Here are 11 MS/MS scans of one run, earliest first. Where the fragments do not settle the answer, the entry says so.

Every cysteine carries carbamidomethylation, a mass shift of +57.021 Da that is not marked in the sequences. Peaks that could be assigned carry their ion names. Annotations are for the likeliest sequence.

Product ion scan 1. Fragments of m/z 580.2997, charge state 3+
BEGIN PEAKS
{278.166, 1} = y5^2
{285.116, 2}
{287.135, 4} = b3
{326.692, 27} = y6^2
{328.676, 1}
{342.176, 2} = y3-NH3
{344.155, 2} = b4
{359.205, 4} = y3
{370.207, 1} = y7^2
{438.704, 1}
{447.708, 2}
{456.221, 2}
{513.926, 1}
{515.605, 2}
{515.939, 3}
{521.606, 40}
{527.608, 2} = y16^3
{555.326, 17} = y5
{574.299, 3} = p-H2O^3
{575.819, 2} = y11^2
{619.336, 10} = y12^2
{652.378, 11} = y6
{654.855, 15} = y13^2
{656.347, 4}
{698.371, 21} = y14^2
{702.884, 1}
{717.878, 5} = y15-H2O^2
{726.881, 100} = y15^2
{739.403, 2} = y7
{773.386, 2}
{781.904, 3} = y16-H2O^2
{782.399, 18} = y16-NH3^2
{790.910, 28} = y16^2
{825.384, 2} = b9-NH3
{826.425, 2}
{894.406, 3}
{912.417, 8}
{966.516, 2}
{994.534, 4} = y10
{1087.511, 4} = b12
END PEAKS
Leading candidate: SAQGSASRPASSPPVPSR
Estimated probability: 99%

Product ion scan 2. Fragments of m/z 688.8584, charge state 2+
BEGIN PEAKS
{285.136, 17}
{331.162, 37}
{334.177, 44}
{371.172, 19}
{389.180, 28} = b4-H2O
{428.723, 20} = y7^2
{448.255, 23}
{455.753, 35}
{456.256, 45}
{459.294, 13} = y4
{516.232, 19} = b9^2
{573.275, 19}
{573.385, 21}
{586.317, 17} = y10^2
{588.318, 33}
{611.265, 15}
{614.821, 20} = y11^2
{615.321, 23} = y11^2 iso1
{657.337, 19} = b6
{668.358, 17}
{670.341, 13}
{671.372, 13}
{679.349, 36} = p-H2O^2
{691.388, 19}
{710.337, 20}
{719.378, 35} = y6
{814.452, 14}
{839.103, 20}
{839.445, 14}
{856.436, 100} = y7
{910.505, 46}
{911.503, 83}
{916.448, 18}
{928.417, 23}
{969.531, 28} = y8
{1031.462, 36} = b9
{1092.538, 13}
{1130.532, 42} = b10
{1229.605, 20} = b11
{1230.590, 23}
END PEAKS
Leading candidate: FGTTIHMENVVK via the M+1 peak
Estimated probability: 99%

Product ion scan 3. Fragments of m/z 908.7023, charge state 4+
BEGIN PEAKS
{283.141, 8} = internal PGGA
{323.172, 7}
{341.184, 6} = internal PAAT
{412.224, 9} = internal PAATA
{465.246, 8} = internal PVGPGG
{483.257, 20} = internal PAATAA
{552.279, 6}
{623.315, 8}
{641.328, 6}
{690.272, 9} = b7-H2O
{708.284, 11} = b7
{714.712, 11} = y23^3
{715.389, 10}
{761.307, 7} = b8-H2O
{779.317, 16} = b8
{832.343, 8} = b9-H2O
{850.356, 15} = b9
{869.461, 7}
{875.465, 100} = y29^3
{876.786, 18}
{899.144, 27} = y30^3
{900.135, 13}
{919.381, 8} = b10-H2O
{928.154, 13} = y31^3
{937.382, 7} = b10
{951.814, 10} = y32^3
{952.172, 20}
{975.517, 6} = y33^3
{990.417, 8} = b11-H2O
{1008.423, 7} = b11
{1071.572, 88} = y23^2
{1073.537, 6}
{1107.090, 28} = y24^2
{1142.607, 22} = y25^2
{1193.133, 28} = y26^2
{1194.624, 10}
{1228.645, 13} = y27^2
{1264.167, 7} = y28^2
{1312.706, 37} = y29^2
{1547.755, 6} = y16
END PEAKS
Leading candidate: GFSTDEAAASAPAATAAPAAAAK[Methyl]APVGPGGAKDAFETSSK
Estimated probability: 15%
Also possible: GFSTDEAAASAPAATAAPAAAAKAPVGPGGAK[Methyl]DAFETSSK - 10%; anything else - 75%
The site of the modification is ambiguous.

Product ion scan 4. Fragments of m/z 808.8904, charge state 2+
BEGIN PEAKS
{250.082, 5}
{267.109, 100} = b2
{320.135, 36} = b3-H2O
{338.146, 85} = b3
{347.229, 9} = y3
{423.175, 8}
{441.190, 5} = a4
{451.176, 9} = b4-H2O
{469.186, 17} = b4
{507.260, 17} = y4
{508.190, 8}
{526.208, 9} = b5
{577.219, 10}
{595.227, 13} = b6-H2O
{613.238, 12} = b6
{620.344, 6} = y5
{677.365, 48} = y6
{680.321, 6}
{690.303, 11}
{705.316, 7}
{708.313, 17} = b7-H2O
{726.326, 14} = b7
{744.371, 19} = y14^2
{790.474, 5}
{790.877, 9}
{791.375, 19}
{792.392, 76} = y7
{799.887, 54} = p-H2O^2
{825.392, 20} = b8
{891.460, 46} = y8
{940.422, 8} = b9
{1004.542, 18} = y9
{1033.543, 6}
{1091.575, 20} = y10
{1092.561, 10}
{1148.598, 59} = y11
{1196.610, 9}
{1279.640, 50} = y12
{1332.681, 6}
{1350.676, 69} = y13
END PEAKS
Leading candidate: EHAMGSIVN[Deamidated]GLCLSK
Estimated probability: 99%

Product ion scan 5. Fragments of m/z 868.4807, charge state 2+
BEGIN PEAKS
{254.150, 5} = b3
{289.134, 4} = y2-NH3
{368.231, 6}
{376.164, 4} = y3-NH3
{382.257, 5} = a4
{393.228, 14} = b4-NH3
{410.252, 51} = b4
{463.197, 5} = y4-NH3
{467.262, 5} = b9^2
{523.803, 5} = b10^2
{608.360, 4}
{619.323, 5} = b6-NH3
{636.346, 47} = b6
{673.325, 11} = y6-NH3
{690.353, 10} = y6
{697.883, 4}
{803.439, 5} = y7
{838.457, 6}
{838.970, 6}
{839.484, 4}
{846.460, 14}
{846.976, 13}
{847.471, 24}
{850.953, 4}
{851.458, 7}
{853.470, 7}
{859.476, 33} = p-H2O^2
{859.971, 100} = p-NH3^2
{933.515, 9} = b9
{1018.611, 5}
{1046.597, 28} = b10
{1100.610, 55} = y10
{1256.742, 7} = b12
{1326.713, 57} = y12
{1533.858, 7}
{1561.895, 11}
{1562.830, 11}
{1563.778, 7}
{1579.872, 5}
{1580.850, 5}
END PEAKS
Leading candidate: PGVRPEPTVLPLSSMR
Estimated probability: 90%

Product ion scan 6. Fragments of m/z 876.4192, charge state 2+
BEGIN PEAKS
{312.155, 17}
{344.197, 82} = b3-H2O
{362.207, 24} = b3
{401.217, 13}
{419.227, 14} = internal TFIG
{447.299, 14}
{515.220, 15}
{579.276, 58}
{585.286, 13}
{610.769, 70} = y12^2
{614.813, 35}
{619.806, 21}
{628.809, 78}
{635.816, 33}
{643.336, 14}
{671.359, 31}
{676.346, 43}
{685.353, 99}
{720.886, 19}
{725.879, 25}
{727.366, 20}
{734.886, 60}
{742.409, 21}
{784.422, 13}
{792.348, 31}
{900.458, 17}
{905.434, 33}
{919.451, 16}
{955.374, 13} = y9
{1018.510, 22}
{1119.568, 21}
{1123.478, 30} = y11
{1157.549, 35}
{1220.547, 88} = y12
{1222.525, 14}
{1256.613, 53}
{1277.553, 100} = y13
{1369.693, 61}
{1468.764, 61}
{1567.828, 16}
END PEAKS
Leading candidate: LTFIGPPASAMDSMGEK
Estimated probability: 90%

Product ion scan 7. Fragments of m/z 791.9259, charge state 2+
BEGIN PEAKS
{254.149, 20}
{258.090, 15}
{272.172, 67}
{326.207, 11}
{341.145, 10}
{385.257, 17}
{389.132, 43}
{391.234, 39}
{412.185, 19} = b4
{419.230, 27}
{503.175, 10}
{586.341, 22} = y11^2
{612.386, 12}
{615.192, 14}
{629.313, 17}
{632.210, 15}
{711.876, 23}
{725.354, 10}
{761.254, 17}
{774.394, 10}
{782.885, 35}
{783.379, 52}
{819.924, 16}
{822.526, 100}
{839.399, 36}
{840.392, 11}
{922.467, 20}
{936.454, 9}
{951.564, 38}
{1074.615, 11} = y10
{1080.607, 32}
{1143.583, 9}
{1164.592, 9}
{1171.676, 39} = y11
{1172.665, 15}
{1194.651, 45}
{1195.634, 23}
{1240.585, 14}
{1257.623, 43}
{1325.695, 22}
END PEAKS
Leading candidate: APDQPPFVEVGSIVK
Estimated probability: 60%
Also possible: anything else - 40%

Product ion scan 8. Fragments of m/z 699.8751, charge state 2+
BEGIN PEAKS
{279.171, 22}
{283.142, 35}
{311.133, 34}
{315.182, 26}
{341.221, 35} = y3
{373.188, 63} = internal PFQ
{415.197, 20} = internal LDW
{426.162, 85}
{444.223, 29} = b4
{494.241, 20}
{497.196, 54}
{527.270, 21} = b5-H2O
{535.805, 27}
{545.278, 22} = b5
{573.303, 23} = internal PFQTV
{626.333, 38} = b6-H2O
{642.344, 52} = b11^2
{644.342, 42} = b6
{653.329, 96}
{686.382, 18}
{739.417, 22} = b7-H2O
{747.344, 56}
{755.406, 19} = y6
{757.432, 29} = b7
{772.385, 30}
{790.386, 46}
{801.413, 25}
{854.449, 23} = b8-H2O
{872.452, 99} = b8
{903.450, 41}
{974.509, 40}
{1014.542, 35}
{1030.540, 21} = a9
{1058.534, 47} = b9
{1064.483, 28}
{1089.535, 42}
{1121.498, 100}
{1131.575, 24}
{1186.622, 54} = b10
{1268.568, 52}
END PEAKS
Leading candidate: APFQTVLDWKPP
Estimated probability: 90%
Also possible: PAFQTVLDWKPP - 10%
The peaks leave doubt about the order of one residue pair.

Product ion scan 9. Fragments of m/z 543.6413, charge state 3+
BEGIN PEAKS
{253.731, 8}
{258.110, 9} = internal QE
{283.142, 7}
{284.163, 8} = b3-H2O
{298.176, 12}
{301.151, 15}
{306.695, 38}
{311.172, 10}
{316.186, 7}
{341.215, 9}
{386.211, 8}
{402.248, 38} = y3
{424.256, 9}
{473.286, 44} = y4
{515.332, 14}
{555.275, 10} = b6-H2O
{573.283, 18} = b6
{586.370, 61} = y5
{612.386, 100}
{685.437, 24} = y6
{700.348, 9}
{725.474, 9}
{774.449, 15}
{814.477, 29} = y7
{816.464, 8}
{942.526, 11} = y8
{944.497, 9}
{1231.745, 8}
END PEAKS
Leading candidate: STLEAAIQEVLAVQR via the M+1 peak
Estimated probability: 99%

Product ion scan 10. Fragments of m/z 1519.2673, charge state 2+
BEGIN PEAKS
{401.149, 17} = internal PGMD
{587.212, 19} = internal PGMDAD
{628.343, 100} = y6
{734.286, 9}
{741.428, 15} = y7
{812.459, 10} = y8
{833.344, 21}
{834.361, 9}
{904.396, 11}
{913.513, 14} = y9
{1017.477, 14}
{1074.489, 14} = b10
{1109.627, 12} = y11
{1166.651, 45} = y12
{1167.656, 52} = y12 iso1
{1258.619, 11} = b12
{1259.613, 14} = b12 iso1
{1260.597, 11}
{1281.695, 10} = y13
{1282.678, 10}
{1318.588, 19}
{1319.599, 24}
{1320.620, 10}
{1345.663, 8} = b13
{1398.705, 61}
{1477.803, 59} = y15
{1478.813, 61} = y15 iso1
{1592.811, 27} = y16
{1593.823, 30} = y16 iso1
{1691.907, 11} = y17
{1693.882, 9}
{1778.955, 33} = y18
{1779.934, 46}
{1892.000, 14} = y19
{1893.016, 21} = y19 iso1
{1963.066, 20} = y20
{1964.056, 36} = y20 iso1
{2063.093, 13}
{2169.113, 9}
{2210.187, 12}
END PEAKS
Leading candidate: LQPGMDADFVALSVDPVDGPVTALPGAEVR via the M+1 peak
Estimated probability: 90%

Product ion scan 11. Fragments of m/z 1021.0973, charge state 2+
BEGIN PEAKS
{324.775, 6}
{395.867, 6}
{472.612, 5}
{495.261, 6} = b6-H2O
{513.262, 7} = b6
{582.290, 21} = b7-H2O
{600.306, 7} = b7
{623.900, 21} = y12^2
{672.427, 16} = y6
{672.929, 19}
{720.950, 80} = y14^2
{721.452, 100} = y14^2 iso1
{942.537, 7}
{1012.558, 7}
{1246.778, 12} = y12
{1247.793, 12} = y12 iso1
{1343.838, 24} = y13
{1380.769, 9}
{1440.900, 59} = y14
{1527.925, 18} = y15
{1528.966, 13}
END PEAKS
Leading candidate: GTPSGLSPPPPVAPILLSLAR via the M+1 peak
Estimated probability: 90%

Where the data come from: The origin of the sample is Myxococcus xanthus DK 1622. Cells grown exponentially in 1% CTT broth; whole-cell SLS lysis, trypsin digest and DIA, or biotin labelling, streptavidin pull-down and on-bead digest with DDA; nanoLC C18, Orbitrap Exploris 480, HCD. Digestion protease: trypsin. How were the spectra acquired? On Orbitrap Exploris 480, using HCD.